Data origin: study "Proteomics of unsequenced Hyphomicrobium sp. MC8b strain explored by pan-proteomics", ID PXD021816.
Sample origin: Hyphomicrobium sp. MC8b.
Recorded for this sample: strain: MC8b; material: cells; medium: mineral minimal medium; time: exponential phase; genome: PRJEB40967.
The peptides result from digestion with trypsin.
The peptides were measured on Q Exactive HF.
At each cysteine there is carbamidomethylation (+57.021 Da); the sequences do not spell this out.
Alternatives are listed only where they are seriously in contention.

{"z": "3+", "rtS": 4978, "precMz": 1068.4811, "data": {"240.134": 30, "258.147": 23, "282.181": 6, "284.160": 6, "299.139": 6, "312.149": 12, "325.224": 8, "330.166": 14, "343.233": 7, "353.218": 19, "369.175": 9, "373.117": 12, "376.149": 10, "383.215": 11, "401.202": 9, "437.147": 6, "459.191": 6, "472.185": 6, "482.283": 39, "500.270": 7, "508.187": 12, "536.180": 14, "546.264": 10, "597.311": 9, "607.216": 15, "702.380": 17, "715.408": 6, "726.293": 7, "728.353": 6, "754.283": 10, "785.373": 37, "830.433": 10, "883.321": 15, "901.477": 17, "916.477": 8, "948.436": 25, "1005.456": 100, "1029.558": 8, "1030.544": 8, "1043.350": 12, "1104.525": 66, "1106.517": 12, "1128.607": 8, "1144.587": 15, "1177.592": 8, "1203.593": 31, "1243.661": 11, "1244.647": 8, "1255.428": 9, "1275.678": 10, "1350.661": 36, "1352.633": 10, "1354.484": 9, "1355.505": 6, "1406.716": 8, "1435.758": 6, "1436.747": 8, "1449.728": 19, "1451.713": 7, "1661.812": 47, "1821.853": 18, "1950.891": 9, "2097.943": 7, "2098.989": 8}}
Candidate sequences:
1) AVSIEPDYCAFECPN[Deamidated]VFVVGYGMDVAHR, 95%
Chemical formula: C142H207N35O44S3
Monoisotopic mass: 3202.4198 Da
Precursor error: +0.5 ppm
Explained intensity: 66%
Cleavages seen: 17 of 27
Protein: Hypoxanthine phosphoribosyltransferase (SAMN04488557_2745, A0A1I7NQ66)
Residues: 141-168
Measured neutral mass: 3202.421 Da
Order not shown by the fragments: A1-S3, I4-E5, P6-A10, P14-N15, A26-R28
Peak assignments:
m/z 240.134: b3-H2O
m/z 258.147: b3
m/z 330.166: int SIE
m/z 353.218: b4-H2O
m/z 373.117: int CPN[Deamidated]
m/z 376.149: int PDY
m/z 383.215: y3
m/z 437.147: int FEC
m/z 472.185: int CPN[Deamidated]V
m/z 482.283: y4
m/z 500.270: b5
m/z 508.187: int CAFE
m/z 536.180: int PDYC
m/z 597.311: y5
m/z 607.216: int PDYCA
m/z 728.353: y6
m/z 754.283: int PDYCAF
m/z 785.373: y7
m/z 948.436: y8
m/z 1005.456: y9
m/z 1104.525: y10
m/z 1203.593: y11
m/z 1350.661: y12
m/z 1449.728: y13
m/z 1661.812: y15
m/z 1821.853: y16
m/z 1950.891: y17
m/z 2097.943: y18